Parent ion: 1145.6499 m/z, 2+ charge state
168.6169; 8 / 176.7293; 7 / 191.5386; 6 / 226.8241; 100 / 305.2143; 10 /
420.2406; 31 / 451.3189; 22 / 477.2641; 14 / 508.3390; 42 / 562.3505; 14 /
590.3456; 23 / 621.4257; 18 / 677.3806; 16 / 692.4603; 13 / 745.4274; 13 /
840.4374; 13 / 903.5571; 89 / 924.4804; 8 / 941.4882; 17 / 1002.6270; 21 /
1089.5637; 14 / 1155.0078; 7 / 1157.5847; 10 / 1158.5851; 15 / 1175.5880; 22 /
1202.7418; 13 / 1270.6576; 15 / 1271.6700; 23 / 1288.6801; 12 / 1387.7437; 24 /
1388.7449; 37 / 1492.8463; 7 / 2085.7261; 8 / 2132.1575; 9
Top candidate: [TMTpro]-DGISYTFSIVPNALGK[TMTpro]
Est. probability: 0.99
Other candidates: none
PTMs: a TMTpro tag on the N-terminus and a TMTpro tag on K16 | Chemical formula: C93[13C]14H170N20[15N]4O30 | Monoisotopic mass: 2289.2866 Da | Precursor mass error: -0.6 ppm | Backbone bonds with an ion: 14 of 15
Ion assignments: 903.5571 [y6]; 508.3390 [y2]; 1388.7449 [b10 M+1]; 420.2406 [b1]; 1387.7437 [b10]; 590.3456 [b3]; 1271.6700 [b9-H2O M+1]; 1175.5880 [b8]; 451.3189 [y1]; 1002.6270 [y7]; 621.4257 [y3]; 941.4882 [b6]; 677.3806 [b4]; 1270.6576 [b9-H2O]; 477.2641 [b2]; 562.3505 [a3]; 840.4374 [b5]; 692.4603 [y4]; 1202.7418 [y9]; 1288.6801 [b9]; 1157.5847 [b8-H2O]; 305.2143 [cleaved tag]

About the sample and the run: The digest was prepared with trypsin. Data acquired on Orbitrap Fusion Lumos.